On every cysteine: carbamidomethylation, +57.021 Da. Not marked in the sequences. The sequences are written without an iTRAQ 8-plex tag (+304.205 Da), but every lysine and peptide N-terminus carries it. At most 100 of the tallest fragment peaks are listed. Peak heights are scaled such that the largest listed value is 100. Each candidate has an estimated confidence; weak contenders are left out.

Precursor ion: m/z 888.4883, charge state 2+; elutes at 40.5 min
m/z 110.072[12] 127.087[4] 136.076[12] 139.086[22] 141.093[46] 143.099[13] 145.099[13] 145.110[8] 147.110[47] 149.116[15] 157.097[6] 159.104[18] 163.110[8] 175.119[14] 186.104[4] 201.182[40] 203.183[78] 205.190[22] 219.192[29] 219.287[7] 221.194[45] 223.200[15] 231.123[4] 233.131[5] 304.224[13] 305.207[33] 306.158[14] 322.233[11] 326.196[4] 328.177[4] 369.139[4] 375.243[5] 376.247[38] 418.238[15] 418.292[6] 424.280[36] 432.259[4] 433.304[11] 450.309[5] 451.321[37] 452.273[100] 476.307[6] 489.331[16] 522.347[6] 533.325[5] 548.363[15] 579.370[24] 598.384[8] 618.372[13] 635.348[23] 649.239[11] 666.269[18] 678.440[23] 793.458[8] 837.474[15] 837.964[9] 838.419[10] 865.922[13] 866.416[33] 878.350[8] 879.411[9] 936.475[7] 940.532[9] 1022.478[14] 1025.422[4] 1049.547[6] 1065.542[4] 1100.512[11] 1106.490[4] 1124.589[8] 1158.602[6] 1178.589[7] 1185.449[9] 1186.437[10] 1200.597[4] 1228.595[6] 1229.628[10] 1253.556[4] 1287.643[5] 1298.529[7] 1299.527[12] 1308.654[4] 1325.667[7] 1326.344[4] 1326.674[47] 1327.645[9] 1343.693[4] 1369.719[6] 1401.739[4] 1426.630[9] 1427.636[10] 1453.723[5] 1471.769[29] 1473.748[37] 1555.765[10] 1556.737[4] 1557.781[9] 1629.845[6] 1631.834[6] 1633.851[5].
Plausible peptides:
* AIETCGLEFK [high]
Elemental formula: C65[13C]14H130N18[15N]2O23S
Monoisotopic mass: 1774.9749 Da
Precursor mass error: -7.2 ppm
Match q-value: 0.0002
Labelled peaks:
- 376.247: b1
- 451.321: y1
- 489.331: b2
- 618.372: b3
- 433.304: y1-H2O
- 598.384: y2
- 1178.589: b8
- 936.475: b6
- 1325.667: b9
- 1049.547: b7
- 1158.602: y7
- 1287.643: y8

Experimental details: Organism: Penaeus vannamei. Sample details: material: hepatopancreas; treatment: white spot syndrome virus infection; time: 12 h post infection. The digesting enzyme was trypsin. Instrument | Q Exactive HF.